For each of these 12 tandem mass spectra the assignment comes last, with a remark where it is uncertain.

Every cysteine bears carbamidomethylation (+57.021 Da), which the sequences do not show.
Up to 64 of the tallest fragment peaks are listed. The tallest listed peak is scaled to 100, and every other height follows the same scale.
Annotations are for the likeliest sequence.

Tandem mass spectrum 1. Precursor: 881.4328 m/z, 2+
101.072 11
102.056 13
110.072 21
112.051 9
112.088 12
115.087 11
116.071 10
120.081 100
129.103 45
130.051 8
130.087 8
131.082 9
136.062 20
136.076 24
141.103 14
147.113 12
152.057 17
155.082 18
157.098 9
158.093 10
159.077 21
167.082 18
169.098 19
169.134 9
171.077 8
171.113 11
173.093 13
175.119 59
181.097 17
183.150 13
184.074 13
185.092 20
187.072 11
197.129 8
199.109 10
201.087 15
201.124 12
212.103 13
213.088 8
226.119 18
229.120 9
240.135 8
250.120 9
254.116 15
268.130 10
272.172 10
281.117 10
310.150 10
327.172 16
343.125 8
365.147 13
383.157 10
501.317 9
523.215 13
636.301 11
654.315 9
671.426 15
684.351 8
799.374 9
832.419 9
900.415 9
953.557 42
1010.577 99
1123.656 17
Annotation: 112.088 [R-17 immonium], 131.082 [a2], 158.093 [y1-17], 159.077 [b2], 175.119 [y1], 343.125 [b4-98], 501.317 [y5], 654.315 [b7-98], 671.426 [y7], 953.557 [y10], 1010.577 [y11], 1123.656 [y12]
Sequences that fit: {"SADS(+79.97)PTLGPNAGLGGLVR": "high, 85%", "other": "very low, 15%"}

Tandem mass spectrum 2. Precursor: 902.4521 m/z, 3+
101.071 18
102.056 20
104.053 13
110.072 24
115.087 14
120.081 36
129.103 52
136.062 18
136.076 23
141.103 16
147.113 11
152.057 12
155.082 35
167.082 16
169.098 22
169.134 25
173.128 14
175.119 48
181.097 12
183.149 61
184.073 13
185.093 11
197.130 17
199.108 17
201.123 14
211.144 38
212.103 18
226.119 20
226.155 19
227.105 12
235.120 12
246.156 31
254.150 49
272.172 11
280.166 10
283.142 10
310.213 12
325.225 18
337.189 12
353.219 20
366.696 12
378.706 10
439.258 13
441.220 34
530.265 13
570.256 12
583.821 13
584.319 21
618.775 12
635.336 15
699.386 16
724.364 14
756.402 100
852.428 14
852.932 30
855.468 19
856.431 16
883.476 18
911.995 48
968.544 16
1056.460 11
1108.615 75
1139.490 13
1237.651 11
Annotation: 102.056 [E immonium], 175.119 [y1], 212.103 [int. PGG], 246.156 [y2], 254.150 [int. PGV], 310.213 [int. PIV], 353.219 [int. PGVV], 366.696 [b8-98^2], 378.706 [y8^2], 439.258 [int. PIVE], 441.220 [b5-98], 530.265 [b11-98^2], 570.256 [b11-18^2], 584.319 [y6-18], 618.775 [b12-18^2], 635.336 [b7-98], 756.402 [y8], 855.468 [y9], 1056.460 [b10], 1108.615 [y12], 1139.490 [b11-18], 1237.651 [y13]
Sequences that fit: {"ASRGS(+79.97)PPPPETPIVEPGVVPGGGIEAR selected as M+2": "moderate, 75%", "AS(+79.97)RGSPPPPETPIVEPGVVPGGGIEAR selected as M+2": "very low, 10%"}

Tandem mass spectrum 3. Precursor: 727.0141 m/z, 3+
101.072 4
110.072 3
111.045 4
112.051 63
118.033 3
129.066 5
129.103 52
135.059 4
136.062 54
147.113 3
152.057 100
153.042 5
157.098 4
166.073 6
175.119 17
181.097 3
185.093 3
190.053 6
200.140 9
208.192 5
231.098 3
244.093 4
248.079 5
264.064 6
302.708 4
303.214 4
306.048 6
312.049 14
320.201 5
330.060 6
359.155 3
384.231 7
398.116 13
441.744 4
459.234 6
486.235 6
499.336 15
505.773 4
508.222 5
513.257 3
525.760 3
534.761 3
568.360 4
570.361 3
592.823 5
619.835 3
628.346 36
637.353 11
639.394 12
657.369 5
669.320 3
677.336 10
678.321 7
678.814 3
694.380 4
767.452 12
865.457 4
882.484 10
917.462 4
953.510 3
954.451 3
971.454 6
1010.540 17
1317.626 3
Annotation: 101.072 [Q immonium], 175.119 [y1], 200.140 [b2], 244.093 [int. GAD], 303.214 [y2], 320.201 [y6-98^2], 359.155 [int. TEQ], 384.231 [y8-98^2], 441.744 [y9-98^2], 486.235 [b10^2], 499.336 [y4], 505.773 [y11-98^2], 568.360 [y5-98], 639.394 [y6-98], 767.452 [y8-98], 882.484 [y9-98], 953.510 [y10-98], 971.454 [b10], 1010.540 [y11-98]
Sequences that fit: {"AKTEQANGNGVGADGAAS(+79.97)PVKR selected as M+1": "very high, 98%"}

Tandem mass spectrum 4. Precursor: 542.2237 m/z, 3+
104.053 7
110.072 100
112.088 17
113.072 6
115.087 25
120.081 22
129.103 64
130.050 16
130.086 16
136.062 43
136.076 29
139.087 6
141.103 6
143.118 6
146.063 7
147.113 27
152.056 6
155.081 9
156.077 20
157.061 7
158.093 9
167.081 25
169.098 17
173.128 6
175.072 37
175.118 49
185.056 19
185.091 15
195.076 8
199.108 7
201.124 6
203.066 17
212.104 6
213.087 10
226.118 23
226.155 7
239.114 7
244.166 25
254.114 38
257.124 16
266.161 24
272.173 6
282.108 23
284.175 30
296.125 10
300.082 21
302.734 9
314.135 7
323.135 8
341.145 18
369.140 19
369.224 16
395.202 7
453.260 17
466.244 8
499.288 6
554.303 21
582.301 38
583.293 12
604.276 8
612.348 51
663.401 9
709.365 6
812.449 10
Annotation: 110.072 [H immonium], 129.103 [y1-18], 130.086 [y1-17], 147.113 [y1], 175.072 [a2], 185.056 [b2-18], 203.066 [b2], 266.161 [y2-18], 284.175 [y2], 296.125 [int. PDT-18], 300.082 [b3-18], 314.135 [int. PDT], 395.202 [int. SGLH], 612.348 [y6]
Sequences that fit: {"DSDS(+79.97)DPDTVASGLHK selected as M+1": "low, 45%", "DSDSDPDT(+79.97)VASGLHK selected as M+1": "very low, 20%", "DS(+79.97)DSDPDTVASGLHK selected as M+1": "very low, 20%", "other": "very low, 15%"}

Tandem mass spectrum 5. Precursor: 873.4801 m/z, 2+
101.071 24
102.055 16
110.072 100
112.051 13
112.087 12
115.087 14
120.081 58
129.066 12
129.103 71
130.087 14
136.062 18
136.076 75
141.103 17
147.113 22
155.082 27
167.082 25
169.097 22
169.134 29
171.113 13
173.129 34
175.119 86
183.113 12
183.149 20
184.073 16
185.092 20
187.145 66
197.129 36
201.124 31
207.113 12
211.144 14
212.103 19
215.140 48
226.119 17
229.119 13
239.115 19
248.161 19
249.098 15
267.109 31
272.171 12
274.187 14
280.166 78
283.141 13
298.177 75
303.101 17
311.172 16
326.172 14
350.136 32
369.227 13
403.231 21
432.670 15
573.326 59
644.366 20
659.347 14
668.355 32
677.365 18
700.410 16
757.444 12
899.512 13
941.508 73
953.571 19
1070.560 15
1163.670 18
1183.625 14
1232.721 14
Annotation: 129.103 [y1-18], 130.087 [y1-17], 147.113 [y1], 187.145 [a2], 197.129 [b2-18], 215.140 [b2], 248.161 [y2], 298.177 [b3-18], 326.172 [int. PLD], 573.326 [y5], 644.366 [y6], 757.444 [y7], 953.571 [y9], 1232.721 [y12-98]
Sequences that fit: {"LTTVPS(+79.97)LPVLAPLDTK selected as M+1": "low, 55%", "LTT(+79.97)VPSLPVLAPLDTK selected as M+1": "low, 40%"}

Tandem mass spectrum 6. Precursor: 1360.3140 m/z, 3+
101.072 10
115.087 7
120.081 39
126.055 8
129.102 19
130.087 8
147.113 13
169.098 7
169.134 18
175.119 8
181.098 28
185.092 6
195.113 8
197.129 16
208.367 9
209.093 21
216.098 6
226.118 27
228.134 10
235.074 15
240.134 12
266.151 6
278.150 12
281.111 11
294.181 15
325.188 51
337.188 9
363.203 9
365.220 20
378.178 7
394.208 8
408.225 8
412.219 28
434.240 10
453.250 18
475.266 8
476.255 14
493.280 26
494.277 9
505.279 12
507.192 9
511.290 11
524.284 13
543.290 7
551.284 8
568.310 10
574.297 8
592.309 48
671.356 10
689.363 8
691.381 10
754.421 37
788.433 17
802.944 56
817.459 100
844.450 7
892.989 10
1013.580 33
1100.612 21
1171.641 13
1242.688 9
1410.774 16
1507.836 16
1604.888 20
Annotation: 101.072 [Q immonium], 120.081 [F immonium], 129.102 [y1-18], 130.087 [y1-17], 147.113 [y1], 169.098 [int. PA], 169.134 [int. VP-28], 185.092 [int. PS], 195.113 [int. PP], 197.129 [int. VP], 216.098 [int. QS], 226.118 [int. PQ], 228.134 [int. LN], 235.074 [b2], 240.134 [int. PAA], 266.151 [int. PPA], 294.181 [y2], 325.188 [int. PVQ], 337.188 [int. PPAA], 363.203 [int. PPPA], 365.220 [y3], 408.225 [int. PPAAA], 412.219 [int. PSLN], 434.240 [int. PPPAA], 453.250 [int. PQVQ], 475.266 [y4-18], 476.255 [y4-17], 493.280 [y4], 505.279 [int. PPPAAA], 507.192 [b5], 511.290 [int. PSLNV], 524.284 [int. PQVQA], 671.356 [int. PQVQAF], 754.421 [y15^2], 802.944 [y16^2], 817.459 [y7], 844.450 [y17-98^2], 892.989 [y18-98^2], 1013.580 [y9], 1100.612 [y10], 1171.641 [y11], 1242.688 [y12], 1410.774 [y14], 1507.836 [y15], 1604.888 [y16]
Sequences that fit: {"SM(+15.99)SGQSFDDVFGPSLNVPVQSPT(+79.97)PPPAAASPVPQVQAFK selected as M+1": "very low, 30%", "SM(+15.99)SGQSFDDVFGPSLNVPVQS(+79.97)PTPPPAAASPVPQVQAFK selected as M+1": "very low, 30%", "SM(+15.99)SGQS(+79.97)FDDVFGPSLNVPVQSPTPPPAAASPVPQVQAFK selected as M+1": "very low, 20%", "other": "very low, 20%"}

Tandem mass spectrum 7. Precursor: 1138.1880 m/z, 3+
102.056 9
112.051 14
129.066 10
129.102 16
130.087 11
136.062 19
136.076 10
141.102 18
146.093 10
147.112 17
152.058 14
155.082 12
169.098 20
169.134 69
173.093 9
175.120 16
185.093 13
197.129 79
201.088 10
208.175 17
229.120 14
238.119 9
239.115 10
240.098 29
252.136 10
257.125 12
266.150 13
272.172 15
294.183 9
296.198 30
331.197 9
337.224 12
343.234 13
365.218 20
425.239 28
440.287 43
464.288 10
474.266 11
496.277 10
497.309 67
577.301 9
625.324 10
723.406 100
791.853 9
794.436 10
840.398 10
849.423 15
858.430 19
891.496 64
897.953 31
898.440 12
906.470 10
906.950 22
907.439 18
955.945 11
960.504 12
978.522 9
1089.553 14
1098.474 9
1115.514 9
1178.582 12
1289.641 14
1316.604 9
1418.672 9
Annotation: 102.056 [E immonium], 129.102 [y1-18], 130.087 [y1-17], 147.112 [y1], 239.115 [b2-18], 240.098 [b2-17], 252.136 [int. GPP], 257.125 [b2], 266.150 [int. PAP], 294.183 [int. PPV], 296.198 [int. PVV], 343.234 [y3], 365.218 [int. PAPV], 425.239 [int. PVVE], 440.287 [y4], 464.288 [int. PAPVV], 496.277 [int. PVVEA], 497.309 [y5], 577.301 [int. PEGPPV], 625.324 [int. PVVEAE], 723.406 [y7], 791.853 [b15-18^2], 794.436 [y8], 891.496 [y9], 1089.553 [y11-98], 1098.474 [b10-17], 1289.641 [y13-98], 1418.672 [y14-98]
Sequences that fit: {"QQETNGEKAESETPAPVVEAEES(+79.97)PAPEGPPVK selected as M+1": "moderate, 65%", "QQETNGEKAESET(+79.97)PAPVVEAEESPAPEGPPVK selected as M+1": "very low, 15%", "QQETNGEKAES(+79.97)ETPAPVVEAEESPAPEGPPVK selected as M+1": "very low, 5%"}

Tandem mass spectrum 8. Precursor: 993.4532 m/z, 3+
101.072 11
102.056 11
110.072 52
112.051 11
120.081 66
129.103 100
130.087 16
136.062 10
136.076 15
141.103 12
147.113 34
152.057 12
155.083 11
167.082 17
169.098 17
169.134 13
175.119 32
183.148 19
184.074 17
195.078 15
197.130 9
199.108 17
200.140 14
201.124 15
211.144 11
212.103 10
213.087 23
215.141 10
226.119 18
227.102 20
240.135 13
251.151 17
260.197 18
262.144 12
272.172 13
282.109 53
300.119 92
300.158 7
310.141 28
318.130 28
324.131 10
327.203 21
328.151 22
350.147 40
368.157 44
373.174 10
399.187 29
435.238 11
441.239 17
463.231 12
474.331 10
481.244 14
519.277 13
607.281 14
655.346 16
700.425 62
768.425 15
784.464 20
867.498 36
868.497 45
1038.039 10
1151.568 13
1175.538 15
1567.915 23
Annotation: no ion series assigned
Sequences that fit: no confident match

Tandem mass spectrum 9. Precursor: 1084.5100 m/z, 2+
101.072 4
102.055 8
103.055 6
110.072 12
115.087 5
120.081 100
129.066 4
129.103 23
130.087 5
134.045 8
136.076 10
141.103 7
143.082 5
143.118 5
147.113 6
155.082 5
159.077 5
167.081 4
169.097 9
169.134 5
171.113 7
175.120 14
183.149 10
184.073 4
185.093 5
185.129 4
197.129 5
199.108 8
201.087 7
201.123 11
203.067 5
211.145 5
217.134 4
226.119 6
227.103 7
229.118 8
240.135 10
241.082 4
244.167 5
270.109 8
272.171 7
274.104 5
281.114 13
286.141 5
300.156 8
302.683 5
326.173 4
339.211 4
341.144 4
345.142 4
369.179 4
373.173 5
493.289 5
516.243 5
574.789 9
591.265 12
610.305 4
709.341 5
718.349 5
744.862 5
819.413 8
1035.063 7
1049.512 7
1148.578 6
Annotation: 102.055 [E immonium], 159.077 [y2-18], 274.104 [y3-18], 339.211 [b3-18], 345.142 [y4-18], 574.789 [b10^2], 591.265 [y6], 610.305 [b11^2], 709.341 [b13-18^2], 718.349 [b13^2], 744.862 [b14-18^2], 819.413 [b7], 1049.512 [b9], 1148.578 [b10]
Sequences that fit: {"RLSAT(+79.97)PITEVADTAAEVADSA": "low, 60%", "RLS(+79.97)ATPITEVADTAAEVADSA": "very low, 10%", "other": "very low, 30%"}

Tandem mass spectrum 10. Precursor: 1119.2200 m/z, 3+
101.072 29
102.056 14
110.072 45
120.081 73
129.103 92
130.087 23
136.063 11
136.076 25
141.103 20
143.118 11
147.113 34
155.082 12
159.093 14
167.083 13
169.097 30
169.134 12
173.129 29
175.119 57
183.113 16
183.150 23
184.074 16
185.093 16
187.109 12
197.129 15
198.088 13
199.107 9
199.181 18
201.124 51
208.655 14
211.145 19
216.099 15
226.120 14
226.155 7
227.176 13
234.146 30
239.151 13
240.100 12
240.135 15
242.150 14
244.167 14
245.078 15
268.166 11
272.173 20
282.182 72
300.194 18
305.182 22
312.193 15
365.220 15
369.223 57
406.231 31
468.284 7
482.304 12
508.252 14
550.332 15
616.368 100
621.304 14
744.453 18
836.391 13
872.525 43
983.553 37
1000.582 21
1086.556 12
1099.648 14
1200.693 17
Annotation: 101.072 [Q immonium], 102.056 [E immonium], 129.103 [y1-18], 130.087 [y1-17], 147.113 [y1], 173.129 [a2], 183.113 [b2-18], 201.124 [b2], 234.146 [y2], 282.182 [b3-18], 300.194 [b3], 305.182 [y3], 312.193 [int. PIT], 406.231 [y4], 468.284 [b5-98], 550.332 [y11^2], 616.368 [y6], 744.453 [y7], 872.525 [y9], 983.553 [y10-17], 1000.582 [y10], 1099.648 [y11], 1200.693 [y12]
Sequences that fit: {"LSVVS(+79.97)LSDDDRLMDELQSATVQGAKPITASK selected as M+1": "low, 40%", "LSVVSLS(+79.97)DDDRLMDELQSATVQGAKPITASK selected as M+1": "very low, 30%", "LSVVSLSDDDRLMDELQS(+79.97)ATVQGAKPITASK selected as M+1": "very low, 15%", "other": "very low, 15%"}

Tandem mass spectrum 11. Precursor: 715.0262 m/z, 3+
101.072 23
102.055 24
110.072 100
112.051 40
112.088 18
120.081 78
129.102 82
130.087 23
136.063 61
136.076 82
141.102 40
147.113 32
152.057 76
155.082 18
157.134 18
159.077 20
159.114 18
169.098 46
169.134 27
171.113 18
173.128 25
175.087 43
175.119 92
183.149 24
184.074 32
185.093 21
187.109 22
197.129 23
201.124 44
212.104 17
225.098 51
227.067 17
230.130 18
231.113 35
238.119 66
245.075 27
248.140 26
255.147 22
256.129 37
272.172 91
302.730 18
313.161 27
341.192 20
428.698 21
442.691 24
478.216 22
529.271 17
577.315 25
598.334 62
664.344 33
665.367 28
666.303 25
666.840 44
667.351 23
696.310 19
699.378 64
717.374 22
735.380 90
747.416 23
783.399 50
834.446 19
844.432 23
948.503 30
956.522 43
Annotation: 110.072 [H immonium], 112.088 [R-17 immonium], 175.119 [y1], 225.098 [b2], 238.119 [int. PAS-18], 255.147 [y2-17], 256.129 [int. PAS], 272.172 [y2], 341.192 [y3-98], 598.334 [y6-98], 664.344 [b7], 696.310 [y6], 699.378 [y7-98], 717.374 [b8-18], 735.380 [b8], 956.522 [y10-98]
Sequences that fit: {"SHPASIAAPASVGSLTGSIS(+79.97)PR": "high, 85%", "other": "very low, 15%"}

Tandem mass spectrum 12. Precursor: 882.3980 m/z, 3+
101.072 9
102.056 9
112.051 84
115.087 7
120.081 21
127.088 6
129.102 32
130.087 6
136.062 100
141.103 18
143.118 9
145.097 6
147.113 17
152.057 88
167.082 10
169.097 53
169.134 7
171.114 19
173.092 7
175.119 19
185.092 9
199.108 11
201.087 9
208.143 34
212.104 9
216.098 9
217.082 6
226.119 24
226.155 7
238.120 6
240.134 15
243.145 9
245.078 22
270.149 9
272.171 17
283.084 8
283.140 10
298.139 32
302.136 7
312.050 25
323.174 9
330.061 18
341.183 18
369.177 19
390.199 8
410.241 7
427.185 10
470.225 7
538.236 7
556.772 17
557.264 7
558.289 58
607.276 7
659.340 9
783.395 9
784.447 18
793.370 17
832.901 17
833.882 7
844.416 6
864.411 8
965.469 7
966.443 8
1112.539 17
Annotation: 102.056 [E immonium], 129.102 [y1-18], 130.087 [y1-17], 147.113 [y1], 217.082 [a2], 240.134 [int. PAA], 245.078 [b2], 283.140 [int. PAN], 298.139 [int. PAE], 341.183 [int. TPAA], 369.177 [int. PAEA], 390.199 [y3], 427.185 [b4-18], 556.772 [y11^2], 558.289 [y5], 659.340 [y6], 793.370 [b8-18], 832.901 [y17-98^2], 844.416 [y8], 864.411 [b9-18], 965.469 [b10-18], 1112.539 [y11]
Sequences that fit: {"DELSPTPAATPAEAT(+79.97)PNGNATPANEK selected as M+1": "low, 55%", "DELS(+79.97)PTPAATPAEATPNGNATPANEK selected as M+1": "very low, 20%", "DELSPTPAAT(+79.97)PAEATPNGNATPANEK selected as M+1": "very low, 10%", "DELSPT(+79.97)PAATPAEATPNGNATPANEK selected as M+1": "very low, 5%"}

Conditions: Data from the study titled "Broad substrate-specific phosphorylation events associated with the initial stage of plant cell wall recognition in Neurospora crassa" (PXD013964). Sample organism: Neurospora crassa. The protease used was trypsin. Recorded on Q Exactive.